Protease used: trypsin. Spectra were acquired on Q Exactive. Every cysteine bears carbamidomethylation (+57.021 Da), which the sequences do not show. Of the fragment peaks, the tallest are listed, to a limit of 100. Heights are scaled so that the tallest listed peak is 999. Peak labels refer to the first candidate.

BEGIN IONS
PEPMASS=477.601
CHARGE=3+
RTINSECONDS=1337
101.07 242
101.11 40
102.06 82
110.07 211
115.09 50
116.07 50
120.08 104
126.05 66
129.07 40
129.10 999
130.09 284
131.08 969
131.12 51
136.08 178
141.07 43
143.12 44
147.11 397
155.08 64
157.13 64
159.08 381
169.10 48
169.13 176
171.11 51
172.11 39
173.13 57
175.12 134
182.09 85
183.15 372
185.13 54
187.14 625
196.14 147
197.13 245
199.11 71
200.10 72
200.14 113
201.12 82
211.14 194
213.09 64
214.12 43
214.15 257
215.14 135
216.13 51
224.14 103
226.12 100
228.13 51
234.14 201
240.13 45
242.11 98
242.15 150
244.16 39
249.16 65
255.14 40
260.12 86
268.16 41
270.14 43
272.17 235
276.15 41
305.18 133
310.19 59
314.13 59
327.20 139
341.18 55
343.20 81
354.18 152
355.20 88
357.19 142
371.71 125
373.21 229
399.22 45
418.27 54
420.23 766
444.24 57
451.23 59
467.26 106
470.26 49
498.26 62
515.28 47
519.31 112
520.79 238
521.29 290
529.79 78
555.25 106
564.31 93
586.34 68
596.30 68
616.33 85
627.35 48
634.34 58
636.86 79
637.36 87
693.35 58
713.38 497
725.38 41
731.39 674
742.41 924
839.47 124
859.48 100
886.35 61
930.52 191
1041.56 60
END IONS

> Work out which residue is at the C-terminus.
It is lysine (K).

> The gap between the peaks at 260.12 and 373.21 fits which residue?
Gap of 113.09 observed, consistent with residue mass 113.08 for leucine or isoleucine (L/I).

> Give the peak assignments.
Q immonium at 101.07; K immonium at 101.11; y1-H2O at 129.10; y1-NH3 at 130.09; a2 at 131.08; b2-H2O at 141.07; y1 at 147.11; b2 at 159.08; y4-NH3^2 at 201.12; y2-H2O at 216.13; y2 at 234.14; b3-H2O at 242.11; b3 at 260.12; y3 at 305.18; internal PDT at 314.13; internal KPD at 341.18; internal TIQ at 343.20; b4-H2O at 355.20; y7-H2O^2 at 357.19; b4 at 373.21; b8^2 at 399.22; y4 at 418.27; b10-H2O^2 at 498.26; y5 at 519.31; y10-H2O^2 at 520.79; y10-NH3^2 at 521.29; y10^2 at 529.79; y11^2 at 586.34; y6-H2O at 616.33; y6 at 634.34; y12^2 at 636.86; y12^2+i at 637.36; y7-H2O at 713.38; y7 at 731.39; y8 at 859.48; y9 at 930.52; y10-NH3 at 1041.56

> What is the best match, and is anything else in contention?
SATIQAKPDTLASK, 99%

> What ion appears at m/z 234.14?
m/z 234.14 corresponds to y2, i.e. the last 2 residues (SK), charge 1+.

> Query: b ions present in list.
b2, b3, b4 and b8.

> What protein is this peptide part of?
Uncharacterized LOC115576412 (LOC115576412, A0A671WK44), residues 748 to 761.